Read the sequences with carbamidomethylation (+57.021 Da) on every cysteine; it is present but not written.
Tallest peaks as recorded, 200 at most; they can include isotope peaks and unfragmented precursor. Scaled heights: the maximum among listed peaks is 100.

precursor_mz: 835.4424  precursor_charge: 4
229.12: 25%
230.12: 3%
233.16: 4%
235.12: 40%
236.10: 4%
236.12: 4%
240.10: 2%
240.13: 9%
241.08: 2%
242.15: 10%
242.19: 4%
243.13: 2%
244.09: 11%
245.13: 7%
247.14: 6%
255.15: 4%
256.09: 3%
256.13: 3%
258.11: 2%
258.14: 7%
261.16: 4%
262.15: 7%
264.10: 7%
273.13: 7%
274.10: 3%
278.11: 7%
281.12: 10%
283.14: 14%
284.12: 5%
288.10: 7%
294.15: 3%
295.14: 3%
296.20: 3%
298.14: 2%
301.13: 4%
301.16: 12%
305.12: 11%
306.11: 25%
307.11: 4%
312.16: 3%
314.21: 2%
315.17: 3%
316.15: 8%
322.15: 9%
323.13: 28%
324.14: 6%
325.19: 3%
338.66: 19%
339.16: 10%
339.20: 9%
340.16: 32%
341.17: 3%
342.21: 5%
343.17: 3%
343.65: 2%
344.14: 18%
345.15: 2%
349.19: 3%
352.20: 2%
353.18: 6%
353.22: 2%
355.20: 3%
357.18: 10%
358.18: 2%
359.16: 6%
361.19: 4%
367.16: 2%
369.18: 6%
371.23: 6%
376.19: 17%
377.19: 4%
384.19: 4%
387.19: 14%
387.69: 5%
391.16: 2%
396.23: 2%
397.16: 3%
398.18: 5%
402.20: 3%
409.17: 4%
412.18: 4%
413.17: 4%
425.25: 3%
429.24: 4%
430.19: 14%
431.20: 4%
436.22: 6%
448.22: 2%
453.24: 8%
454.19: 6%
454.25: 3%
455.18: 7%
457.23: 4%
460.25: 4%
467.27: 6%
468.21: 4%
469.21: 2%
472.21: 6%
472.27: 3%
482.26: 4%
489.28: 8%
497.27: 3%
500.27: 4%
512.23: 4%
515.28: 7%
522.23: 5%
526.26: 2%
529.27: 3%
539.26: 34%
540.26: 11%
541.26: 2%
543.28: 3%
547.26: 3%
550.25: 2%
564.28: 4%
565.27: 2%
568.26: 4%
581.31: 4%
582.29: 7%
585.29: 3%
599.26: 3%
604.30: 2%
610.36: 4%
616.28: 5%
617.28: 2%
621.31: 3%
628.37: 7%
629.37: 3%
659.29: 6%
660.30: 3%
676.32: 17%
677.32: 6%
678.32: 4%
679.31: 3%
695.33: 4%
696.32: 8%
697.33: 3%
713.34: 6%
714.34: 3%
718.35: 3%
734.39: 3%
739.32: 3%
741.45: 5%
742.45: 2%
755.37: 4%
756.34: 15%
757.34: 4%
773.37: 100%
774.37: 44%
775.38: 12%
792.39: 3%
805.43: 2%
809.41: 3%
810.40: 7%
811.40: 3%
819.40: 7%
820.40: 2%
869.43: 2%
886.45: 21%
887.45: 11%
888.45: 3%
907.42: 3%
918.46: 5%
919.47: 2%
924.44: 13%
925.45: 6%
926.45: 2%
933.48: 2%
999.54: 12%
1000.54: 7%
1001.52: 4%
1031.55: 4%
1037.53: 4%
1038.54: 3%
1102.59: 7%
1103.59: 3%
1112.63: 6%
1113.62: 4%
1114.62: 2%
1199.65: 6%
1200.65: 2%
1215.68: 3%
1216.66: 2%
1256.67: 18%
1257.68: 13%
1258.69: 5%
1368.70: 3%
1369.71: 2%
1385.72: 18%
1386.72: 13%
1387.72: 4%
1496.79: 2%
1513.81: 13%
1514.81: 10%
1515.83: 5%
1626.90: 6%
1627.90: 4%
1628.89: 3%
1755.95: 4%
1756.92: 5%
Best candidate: NPQLQDLDIFVNSVEIKEGSLLLPHYNSR
Assignment confidence: low, 50%
Next best: NPQLQDLDIFVNSVEIKEGSILLPHYNSR [low, 50%]
I/L variants: identical fragment masses.
What each peak is (first sequence): 229.12 is internal DL, 230.12 is internal DL M+1, 233.16 is internal IF-CO, 235.12 is internal PH, 236.12 is internal PH M+1, 240.13 is internal KE-H2O, 242.15 is internal QL, 242.19 is internal IK, 243.13 is internal EI, 244.09 is internal QD, 245.13 is y2-NH3, 247.14 is internal FV, 256.09 is internal EGS-H2O, 258.14 is internal KE, 261.16 is internal IF, 262.15 is y2, 274.10 is internal EGS, 278.11 is internal YN, 296.20 is internal SLL-H2O, 298.14 is internal SVE-H2O, 314.21 is internal SLL, 315.17 is internal KEG, 316.15 is internal SVE, 322.15 is b3-H2O, 323.13 is b3-NH3, 324.14 is b3-NH3 M+1, 338.66 is y5++, 339.16 is y5++ M+1, 339.20 is internal PQL, 340.16 is b3, 344.14 is internal DLD, 345.15 is internal DLD M+1, 353.22 is internal EIK-H2O, 357.18 is internal LQD, 358.18 is internal LQD M+1, 359.16 is y3-NH3, 361.19 is internal FVN, 371.23 is internal EIK, 376.19 is y3, 387.19 is y6++, 387.69 is y6++ M+1, 398.18 is internal PHY, 402.20 is internal KEGS, 425.25 is a4, 429.24 is internal SVEI, 430.19 is internal NSVE, 431.20 is internal NSVE M+1, 436.22 is b4-NH3, 448.22 is internal FVNS, 453.24 is b4, 454.25 is b4 M+1, 457.23 is internal DLDI, 472.21 is internal QDLD, 500.27 is y8++, 512.23 is internal PHYN, 522.23 is y4-NH3, 539.26 is y4, 540.26 is y4 M+1, 541.26 is y4 M+2, 564.28 is b5-NH3, 582.29 is internal PQLQD, 659.29 is y5-NH3, 660.30 is y5-NH3 M+1, 676.32 is y5, 677.32 is y5 M+1, 678.32 is y5 M+2, 756.34 is y6-NH3, 773.37 is y6, 774.37 is y6 M+1, 775.38 is y6 M+2, 792.39 is b7-NH3, 809.41 is b7, 869.43 is y7-NH3, 886.45 is y7, 887.45 is y7 M+1, 888.45 is y7 M+2, 907.42 is b8-NH3, 924.44 is b8, 925.45 is b8 M+1, 926.45 is b8 M+2, 999.54 is y8, 1000.54 is y8 M+1, 1037.53 is b9, 1038.54 is b9 M+1, 1112.63 is y9, 1113.62 is y9 M+1, 1199.65 is y10, 1200.65 is y10 M+1, 1256.67 is y11, 1257.68 is y11 M+1, 1258.69 is y11 M+2, 1368.70 is y12-NH3, 1369.71 is y12-NH3 M+1, 1385.72 is y12, 1386.72 is y12 M+1, 1387.72 is y12 M+2, 1496.79 is y13-NH3, 1513.81 is y13, 1514.81 is y13 M+1, 1515.83 is y13 M+2, 1626.90 is y14, 1627.90 is y14 M+1, 1755.95 is y15

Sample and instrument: Protease for the digest: trypsin. Fragmentation: HCD.